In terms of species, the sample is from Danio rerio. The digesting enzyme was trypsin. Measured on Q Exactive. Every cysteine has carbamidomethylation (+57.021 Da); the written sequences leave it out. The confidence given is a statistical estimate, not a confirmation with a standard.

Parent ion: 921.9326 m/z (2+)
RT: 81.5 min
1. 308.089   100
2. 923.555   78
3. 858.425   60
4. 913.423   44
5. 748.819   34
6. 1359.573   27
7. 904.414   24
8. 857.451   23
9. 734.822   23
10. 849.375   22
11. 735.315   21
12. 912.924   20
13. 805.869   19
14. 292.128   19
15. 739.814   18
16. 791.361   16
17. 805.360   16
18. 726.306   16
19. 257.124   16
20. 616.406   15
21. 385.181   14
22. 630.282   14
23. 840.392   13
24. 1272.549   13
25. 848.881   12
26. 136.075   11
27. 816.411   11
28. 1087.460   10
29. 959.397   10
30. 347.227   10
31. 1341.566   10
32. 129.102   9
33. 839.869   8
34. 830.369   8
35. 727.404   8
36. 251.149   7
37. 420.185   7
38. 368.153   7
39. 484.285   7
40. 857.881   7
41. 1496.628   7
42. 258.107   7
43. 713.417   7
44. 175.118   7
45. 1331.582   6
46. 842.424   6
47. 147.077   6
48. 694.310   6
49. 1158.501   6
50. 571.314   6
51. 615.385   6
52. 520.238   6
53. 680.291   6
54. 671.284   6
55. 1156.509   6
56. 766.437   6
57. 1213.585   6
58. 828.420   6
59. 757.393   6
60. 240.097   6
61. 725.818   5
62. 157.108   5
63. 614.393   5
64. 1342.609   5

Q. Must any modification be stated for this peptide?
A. No, none.

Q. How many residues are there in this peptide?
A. The peptide is 16 residues long.

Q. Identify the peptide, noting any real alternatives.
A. RQSEEAEEQANSHLSK
How sure: 0.99

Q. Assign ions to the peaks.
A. y(1)-H2O = 129.102; y(3) = 347.227; y(4) = 484.285; y(5) = 571.314; b(5) = 630.282; b(12)-H2O(2+) = 671.284; b(12)(2+) = 680.291; b(13)-H2O(2+) = 739.814; b(13)(2+) = 748.819; b(14)(2+) = 805.360; b(7) = 830.369; b(15)-H2O(2+) = 839.869; b(15)(2+) = 848.881; parent-H2O(2+) = 912.924; parent-NH3(2+) = 913.423; b(8) = 959.397; b(9) = 1087.460; b(10) = 1158.501; y(11) = 1213.585; b(11) = 1272.549; a(12) = 1331.582; b(12)-H2O = 1341.566; y(12) = 1342.609; b(12) = 1359.573; b(13) = 1496.628